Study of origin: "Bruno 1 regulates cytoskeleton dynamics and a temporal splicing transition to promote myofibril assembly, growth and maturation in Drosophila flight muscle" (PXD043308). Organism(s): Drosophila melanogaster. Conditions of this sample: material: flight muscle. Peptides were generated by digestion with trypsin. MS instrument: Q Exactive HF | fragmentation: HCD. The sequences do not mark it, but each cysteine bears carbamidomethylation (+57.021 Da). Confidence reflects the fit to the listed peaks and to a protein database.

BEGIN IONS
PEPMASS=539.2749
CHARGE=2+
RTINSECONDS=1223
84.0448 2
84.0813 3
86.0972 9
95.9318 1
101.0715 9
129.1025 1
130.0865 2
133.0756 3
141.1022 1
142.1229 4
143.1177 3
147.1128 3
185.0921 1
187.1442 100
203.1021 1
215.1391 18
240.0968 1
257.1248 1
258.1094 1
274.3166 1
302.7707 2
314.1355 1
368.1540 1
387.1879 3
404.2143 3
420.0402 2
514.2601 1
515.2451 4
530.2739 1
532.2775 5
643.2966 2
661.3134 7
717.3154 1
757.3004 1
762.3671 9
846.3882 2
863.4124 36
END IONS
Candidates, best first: {"TITTEQQEK": "near certain"}
Mods: none
Molecular formula: C44H76N12O19
Theoretical neutral mass: 1076.5350 Da
Mass error: +0.3 ppm
Explained intensity: 91%
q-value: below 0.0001
Order taken from the database: T1-I2, Q7-E8
Ions assigned: 187.1442 -> a2, 863.4124 -> y7, 215.1391 -> b2, 762.3671 -> y6, 101.0715 -> immonium Q, 86.0972 -> immonium L/I, 661.3134 -> y5, 532.2775 -> y4, 515.2451 -> y4-NH3, 147.1128 -> y1, 387.1879 -> y3-NH3, 404.2143 -> y3, 84.0813 -> immonium K-NH3, 130.0865 -> y1-NH3, 846.3882 -> y7-NH3, 84.0448 -> immonium E-H2O, 240.0968 -> internal-EQ-H2O, 129.1025 -> y1-H2O, 257.1248 -> internal-QQ, 258.1094 -> internal-EQ, 185.0921 -> internal-TT-H2O, 514.2601 -> y4-H2O, 203.1021 -> internal-TT, 530.2739 -> prec-H2O²⁺